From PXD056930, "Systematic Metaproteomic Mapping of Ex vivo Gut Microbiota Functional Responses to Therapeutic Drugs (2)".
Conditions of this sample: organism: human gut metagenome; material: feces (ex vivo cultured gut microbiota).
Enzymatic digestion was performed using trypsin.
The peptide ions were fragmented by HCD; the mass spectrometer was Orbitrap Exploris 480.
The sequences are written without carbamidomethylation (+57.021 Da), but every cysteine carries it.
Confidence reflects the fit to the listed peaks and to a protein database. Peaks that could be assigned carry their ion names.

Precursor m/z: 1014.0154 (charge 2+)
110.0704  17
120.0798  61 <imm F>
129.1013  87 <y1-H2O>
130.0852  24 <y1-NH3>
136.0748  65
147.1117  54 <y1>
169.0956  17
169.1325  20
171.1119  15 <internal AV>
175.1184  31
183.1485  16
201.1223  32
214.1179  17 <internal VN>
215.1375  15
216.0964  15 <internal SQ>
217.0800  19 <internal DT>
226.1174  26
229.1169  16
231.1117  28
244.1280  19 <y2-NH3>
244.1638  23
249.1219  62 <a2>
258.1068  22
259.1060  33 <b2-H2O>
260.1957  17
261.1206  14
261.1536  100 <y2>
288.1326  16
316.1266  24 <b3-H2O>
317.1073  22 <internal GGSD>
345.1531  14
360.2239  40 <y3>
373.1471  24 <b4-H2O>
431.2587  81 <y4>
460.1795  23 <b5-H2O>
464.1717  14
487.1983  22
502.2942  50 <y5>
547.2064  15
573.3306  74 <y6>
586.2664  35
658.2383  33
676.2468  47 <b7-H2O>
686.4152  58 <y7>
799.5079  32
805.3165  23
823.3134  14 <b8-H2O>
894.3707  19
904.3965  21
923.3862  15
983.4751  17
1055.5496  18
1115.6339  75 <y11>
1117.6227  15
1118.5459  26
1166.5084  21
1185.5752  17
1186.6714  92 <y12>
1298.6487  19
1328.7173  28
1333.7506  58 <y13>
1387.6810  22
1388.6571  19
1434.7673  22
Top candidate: EFGGSDTFATSQILAAAVNK
ID confidence: very likely, 90%
PTMs: none
Chemical formula: C89H139N23O31
Intensity explained: 58%
Bond coverage: 10 of 19
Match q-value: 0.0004
Observed mass: 2026.016 Da